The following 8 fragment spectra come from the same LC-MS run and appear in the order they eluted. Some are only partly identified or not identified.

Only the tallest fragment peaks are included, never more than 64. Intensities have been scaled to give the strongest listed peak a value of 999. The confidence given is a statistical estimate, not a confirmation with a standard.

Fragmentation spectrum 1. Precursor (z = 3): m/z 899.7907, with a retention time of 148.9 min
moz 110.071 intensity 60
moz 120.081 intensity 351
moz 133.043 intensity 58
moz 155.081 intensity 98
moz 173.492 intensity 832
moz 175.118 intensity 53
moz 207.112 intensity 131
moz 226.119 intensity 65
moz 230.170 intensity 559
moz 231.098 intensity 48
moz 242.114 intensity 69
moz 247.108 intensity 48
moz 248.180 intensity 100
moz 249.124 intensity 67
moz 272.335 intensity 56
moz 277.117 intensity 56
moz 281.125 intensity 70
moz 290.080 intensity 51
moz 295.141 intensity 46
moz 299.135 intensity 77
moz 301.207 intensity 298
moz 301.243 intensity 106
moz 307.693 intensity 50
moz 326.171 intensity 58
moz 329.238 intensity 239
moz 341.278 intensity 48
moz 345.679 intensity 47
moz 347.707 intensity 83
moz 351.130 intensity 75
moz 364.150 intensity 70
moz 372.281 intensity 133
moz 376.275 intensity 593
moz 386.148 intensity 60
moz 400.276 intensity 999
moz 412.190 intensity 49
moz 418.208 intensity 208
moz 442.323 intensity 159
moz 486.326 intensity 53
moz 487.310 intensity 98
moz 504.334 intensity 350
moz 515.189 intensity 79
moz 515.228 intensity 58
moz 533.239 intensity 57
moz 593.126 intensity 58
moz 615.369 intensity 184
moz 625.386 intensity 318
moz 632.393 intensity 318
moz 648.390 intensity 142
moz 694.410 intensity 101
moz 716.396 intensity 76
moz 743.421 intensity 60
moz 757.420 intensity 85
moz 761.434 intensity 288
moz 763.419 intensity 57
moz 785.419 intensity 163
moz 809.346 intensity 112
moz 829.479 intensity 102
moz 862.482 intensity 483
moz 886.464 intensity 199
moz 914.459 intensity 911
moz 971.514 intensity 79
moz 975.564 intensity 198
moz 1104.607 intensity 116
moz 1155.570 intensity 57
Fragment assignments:
ion	m/z
b2+	400.276
b6+	914.459
y1+	376.275
tag ion	230.170
y5+	862.482
Imm-F	120.081
y2+	504.334
b4+	625.386
y3+	632.393
b1+	301.207
y4+	761.434
a6+	886.464
y6+	975.564
y3-NH3+	615.369
b5+	785.419
a2+	372.281
y7+	1104.607
y2-NH3+	487.310
int(PG)	155.081
a5+	757.420
int(PQC(cam)E)	515.189
int(PGSG)	299.135
int(SFE)	364.150
int(PGS)	242.114
int(FE-CO)	249.124
int(PQ)	226.119
y4-H2O+	743.421
int(PQC(cam))	386.148
Imm-C(cam)	133.043
int(PGSGFS)	533.239
b9+	1155.570
int(FE)	277.117
y2-H2O+	486.326
int(C(cam)E)	290.080
int(TE)	231.098
Match: (tmt)-AVPQC(cam)EPGSGFSFELTEQQK(tmt)
Reliability: 0.99
Error: -0.7 ppm
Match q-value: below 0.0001

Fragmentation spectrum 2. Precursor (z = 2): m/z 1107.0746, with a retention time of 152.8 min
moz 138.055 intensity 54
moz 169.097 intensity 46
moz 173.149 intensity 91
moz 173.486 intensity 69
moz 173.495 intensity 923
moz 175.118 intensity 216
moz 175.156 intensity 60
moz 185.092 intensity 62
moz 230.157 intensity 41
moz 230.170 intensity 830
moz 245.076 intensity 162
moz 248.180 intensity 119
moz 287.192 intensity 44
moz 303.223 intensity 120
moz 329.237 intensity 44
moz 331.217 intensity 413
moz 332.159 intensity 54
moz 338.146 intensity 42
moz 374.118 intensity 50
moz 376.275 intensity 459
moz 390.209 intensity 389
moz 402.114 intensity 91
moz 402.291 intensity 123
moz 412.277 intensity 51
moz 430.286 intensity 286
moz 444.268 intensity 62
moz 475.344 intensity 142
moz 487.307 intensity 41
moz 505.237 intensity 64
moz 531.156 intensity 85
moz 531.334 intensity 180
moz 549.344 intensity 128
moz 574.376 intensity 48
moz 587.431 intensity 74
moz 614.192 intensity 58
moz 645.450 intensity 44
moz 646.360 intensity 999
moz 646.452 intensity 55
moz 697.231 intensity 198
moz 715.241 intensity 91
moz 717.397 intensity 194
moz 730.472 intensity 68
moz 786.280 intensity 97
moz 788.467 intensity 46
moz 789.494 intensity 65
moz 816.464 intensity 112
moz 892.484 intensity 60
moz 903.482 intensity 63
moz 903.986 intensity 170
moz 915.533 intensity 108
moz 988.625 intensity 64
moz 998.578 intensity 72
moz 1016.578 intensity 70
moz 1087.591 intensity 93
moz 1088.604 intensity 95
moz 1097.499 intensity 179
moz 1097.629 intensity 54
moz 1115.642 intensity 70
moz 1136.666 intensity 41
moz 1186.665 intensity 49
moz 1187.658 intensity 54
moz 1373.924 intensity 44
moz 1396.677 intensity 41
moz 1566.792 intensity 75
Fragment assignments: none made
Match: no reliable match

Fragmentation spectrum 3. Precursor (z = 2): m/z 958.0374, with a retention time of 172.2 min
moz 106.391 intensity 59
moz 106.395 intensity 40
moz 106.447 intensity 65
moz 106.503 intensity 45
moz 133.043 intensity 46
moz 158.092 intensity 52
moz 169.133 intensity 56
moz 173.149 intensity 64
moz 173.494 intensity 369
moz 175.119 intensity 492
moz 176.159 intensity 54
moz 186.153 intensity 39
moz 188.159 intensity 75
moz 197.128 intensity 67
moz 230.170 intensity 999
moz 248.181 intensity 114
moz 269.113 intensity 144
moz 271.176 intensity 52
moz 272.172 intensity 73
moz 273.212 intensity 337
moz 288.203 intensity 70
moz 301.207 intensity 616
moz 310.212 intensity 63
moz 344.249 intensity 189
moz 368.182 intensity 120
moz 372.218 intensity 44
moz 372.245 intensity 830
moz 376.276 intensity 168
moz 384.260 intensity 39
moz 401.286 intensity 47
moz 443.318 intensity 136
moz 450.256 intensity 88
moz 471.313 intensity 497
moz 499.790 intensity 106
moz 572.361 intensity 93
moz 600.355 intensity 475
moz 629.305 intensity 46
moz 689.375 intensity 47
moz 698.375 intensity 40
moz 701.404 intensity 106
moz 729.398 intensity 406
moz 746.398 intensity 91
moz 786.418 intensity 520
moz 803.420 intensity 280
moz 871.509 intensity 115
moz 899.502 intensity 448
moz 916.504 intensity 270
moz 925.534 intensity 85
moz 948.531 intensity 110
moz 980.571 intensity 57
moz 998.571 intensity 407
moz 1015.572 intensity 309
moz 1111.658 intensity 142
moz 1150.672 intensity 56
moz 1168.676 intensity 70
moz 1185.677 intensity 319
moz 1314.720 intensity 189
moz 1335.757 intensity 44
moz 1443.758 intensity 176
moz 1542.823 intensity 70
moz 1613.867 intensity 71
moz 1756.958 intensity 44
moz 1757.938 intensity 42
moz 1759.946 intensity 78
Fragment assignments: none made
Match: no reliable match

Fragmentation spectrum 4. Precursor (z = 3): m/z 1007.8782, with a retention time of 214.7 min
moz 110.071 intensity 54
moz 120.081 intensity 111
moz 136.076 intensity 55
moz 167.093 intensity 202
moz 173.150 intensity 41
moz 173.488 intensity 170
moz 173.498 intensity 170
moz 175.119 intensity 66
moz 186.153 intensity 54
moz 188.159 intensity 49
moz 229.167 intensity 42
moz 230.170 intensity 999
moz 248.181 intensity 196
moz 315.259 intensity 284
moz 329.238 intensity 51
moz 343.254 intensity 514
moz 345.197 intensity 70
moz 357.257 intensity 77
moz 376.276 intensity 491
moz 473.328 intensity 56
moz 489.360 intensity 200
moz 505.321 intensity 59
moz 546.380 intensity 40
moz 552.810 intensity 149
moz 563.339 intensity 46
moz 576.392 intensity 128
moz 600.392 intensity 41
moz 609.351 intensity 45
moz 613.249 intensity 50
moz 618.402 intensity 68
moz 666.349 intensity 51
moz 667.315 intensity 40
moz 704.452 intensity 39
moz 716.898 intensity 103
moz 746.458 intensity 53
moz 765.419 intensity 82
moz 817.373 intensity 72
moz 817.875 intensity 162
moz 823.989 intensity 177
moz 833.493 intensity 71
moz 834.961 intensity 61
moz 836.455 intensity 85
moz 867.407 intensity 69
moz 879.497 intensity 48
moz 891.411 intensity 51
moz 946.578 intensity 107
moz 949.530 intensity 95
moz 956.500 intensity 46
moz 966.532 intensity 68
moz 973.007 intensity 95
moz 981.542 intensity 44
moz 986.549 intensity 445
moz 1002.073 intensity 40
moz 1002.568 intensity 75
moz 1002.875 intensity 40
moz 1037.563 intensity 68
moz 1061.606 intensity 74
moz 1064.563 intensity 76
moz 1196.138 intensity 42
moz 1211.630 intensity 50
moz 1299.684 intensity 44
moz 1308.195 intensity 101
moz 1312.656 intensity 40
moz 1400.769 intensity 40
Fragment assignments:
ion	m/z
tag ion	230.170
b1+	343.254
y1+	376.276
parent-CH4SO+++	986.549
a1+	315.259
y2+	489.360
y10++	823.989
y6+	946.578
y13++ M+1	1002.568
y7+	1061.606
y5+	833.493
y3+	618.402
y4+	746.458
y3-H2O+	600.392
y13++	1002.073
Match: (tmt)-LPTM(ox)SEDLQDK(tmt)IDDLSQEIK(tmt)
Reliability: 0.99
Error: -2.3 ppm
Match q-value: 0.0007

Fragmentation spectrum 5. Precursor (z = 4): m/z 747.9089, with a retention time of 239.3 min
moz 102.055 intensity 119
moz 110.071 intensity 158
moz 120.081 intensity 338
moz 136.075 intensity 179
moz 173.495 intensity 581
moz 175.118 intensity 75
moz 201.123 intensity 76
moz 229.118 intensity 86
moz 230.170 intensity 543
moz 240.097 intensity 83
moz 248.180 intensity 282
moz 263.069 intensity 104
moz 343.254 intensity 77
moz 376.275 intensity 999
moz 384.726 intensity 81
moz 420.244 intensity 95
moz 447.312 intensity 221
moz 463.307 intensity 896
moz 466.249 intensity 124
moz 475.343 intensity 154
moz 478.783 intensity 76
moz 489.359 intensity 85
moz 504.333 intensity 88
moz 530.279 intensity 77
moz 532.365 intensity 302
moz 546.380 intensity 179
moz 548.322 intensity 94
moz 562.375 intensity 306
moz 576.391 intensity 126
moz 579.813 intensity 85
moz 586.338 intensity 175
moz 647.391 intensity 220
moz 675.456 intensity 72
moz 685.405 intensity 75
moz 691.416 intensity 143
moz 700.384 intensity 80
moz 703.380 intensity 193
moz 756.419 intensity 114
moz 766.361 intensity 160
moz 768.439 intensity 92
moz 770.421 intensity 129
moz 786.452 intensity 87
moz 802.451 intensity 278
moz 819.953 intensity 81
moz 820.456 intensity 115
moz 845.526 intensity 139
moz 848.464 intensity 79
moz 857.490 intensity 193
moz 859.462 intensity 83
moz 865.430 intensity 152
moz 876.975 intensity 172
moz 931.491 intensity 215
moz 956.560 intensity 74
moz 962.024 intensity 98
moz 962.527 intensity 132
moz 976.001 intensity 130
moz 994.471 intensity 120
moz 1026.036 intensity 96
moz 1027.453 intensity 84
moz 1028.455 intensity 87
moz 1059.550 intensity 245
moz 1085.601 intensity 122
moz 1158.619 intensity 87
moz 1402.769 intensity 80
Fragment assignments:
ion	m/z
y1+	376.275
y2+	463.307
tag ion	230.170
Imm-F	120.081
y3+	562.375
b7+	857.490
b4+	586.338
b16++	876.975
Imm-H	110.071
y4+	691.416
b18++ M+1	962.527
b13++	770.421
b9+	1085.601
Imm-E	102.055
b14++ M+1	820.456
int(DM(ox))	263.069
b18++	962.024
b6-H2O+	768.439
b6+	786.452
int(VE)	229.118
b14++	819.953
b12+	1402.769
b15++	848.464
b1+	343.254
int(VT)	201.123
b5+	685.405
b8+	956.560
Match: (tmt)-LGADVTAVEFLGHVGGIGIDM(ox)EVSK(tmt)
Reliability: 0.99
Error: +0.7 ppm
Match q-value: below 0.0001

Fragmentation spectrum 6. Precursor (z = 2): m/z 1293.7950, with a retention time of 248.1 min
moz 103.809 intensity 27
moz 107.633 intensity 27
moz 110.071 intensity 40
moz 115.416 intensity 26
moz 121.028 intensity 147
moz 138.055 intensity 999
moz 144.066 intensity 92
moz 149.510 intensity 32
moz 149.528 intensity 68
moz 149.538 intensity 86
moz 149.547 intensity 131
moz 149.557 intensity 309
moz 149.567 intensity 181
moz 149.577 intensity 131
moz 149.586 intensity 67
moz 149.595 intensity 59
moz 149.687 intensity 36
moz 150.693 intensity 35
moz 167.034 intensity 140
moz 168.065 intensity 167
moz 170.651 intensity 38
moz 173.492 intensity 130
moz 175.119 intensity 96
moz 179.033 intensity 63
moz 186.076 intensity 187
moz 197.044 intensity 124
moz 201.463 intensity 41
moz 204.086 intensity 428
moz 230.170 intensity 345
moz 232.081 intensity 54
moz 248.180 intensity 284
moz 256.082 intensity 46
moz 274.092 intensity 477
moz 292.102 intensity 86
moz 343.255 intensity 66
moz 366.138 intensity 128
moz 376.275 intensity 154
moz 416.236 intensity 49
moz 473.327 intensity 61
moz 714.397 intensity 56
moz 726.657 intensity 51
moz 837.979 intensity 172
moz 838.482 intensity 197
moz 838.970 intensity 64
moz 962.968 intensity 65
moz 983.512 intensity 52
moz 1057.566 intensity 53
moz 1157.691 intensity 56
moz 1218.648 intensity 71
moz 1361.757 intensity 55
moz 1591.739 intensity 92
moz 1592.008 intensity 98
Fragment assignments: none made
Match: none found

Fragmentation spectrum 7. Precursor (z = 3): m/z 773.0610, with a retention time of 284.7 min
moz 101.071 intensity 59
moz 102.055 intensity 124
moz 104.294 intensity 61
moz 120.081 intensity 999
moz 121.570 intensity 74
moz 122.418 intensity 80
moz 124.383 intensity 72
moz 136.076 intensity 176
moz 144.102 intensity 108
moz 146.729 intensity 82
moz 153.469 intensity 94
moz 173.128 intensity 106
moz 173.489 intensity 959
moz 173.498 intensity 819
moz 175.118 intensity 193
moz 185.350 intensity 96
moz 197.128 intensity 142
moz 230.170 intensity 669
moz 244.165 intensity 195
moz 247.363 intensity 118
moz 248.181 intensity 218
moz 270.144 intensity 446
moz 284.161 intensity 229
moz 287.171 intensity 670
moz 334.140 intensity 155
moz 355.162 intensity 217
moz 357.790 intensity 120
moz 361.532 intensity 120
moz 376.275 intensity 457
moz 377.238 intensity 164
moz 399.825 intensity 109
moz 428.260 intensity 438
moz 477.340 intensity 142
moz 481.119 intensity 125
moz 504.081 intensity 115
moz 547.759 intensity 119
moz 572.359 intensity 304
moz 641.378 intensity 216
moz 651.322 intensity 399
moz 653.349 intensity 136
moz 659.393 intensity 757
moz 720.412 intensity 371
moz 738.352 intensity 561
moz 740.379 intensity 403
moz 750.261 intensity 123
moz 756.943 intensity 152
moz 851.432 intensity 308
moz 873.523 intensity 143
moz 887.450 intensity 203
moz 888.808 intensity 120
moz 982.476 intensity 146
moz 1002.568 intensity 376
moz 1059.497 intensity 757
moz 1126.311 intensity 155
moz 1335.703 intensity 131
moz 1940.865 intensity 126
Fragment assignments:
ion	m/z
Imm-F	120.081
b5+	659.393
tag ion	230.170
y8+	738.352
y7+	651.322
b8+	1002.568
y9+	851.432
b4+	572.359
b5-H2O+	641.378
y1+	175.118
int(FAD)	334.140
y10+	982.476
b7+	873.523
b11+	1335.703
Imm-E	102.055
Match: (tmt)-AGTLSITEFADMLSGSAGGFR
Reliability: 0.90
Error: -0.5 ppm
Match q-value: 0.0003

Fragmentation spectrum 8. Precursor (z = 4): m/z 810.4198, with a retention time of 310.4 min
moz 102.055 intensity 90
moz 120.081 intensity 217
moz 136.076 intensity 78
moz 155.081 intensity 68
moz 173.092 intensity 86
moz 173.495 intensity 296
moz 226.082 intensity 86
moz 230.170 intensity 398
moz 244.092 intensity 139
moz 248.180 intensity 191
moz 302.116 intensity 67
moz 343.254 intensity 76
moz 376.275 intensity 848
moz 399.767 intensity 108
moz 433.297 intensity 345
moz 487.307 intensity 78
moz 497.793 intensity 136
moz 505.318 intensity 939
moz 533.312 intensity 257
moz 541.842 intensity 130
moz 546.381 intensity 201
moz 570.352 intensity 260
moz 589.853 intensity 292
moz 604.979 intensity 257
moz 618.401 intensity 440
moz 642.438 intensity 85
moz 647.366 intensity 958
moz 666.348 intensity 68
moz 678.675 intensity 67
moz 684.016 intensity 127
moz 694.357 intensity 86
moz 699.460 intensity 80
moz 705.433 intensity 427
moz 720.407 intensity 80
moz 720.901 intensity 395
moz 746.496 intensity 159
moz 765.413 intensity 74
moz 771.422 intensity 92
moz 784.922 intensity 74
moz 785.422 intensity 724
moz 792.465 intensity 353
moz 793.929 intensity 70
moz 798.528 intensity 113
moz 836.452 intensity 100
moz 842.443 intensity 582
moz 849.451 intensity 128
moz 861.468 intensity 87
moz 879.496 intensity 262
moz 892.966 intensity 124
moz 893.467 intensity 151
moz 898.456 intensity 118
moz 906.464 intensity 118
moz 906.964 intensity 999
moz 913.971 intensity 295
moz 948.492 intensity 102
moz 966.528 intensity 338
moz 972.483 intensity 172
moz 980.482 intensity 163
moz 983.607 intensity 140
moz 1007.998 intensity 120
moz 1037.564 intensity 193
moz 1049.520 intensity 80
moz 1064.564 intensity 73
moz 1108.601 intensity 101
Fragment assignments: none made
Match: no peptide assigned

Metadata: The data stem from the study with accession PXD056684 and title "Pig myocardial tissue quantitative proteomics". The sample originates from Sus scrofa domesticus. The sample: strain: Large White; material: myocardial tissue. Proteins were digested with trypsin. Peptides were fragmented with HCD and the spectra were recorded on Orbitrap Fusion.